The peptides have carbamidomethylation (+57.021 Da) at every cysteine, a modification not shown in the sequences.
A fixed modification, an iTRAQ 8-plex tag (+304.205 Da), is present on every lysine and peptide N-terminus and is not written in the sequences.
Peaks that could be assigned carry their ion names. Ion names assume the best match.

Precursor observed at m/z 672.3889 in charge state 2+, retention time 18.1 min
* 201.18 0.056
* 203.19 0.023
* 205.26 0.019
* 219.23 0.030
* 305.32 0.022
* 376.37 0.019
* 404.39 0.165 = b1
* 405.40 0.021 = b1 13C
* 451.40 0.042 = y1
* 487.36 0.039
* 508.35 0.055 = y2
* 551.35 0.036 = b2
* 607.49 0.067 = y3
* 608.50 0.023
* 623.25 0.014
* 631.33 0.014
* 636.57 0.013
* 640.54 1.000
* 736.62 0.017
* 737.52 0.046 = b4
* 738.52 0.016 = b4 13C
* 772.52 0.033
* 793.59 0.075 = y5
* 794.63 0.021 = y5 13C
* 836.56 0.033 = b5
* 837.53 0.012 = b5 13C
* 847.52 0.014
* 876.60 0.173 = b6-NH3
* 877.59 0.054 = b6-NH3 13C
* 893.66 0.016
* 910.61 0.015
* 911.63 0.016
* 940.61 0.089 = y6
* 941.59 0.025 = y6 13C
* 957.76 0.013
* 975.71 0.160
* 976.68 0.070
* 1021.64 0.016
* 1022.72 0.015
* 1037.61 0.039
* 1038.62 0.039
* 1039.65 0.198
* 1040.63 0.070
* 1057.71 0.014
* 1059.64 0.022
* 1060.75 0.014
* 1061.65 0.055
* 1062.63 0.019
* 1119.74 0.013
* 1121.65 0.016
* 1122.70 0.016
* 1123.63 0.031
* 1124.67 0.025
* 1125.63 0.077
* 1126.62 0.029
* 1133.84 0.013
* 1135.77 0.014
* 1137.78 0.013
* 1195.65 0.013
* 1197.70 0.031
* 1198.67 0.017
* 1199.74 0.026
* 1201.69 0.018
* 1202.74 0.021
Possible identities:
1. VM(ox)GEVGK, probability 90%
PTMs: oxidation on M2
Molecular formula: C44[13C]14H102N14[15N]2O17S
Theoretical neutral mass: 1342.7740 Da
Share of listed intensity explained: 27%
Backbone bonds with an ion: 5 of 6
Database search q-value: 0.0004
From protein: ATP-citrate synthase (Acly, P16638)
Residues: 390-396
Neutral mass: 1342.763 Da

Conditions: In terms of species, the sample is from Rattus rattus. Sample conditions: material: INS-1E insulinoma cells; strain: INS-1E. Digested with trypsin. The spectra come from LTQ Orbitrap Velos, and fragmentation was by CID. Fragment tolerance: 0.5 m/z.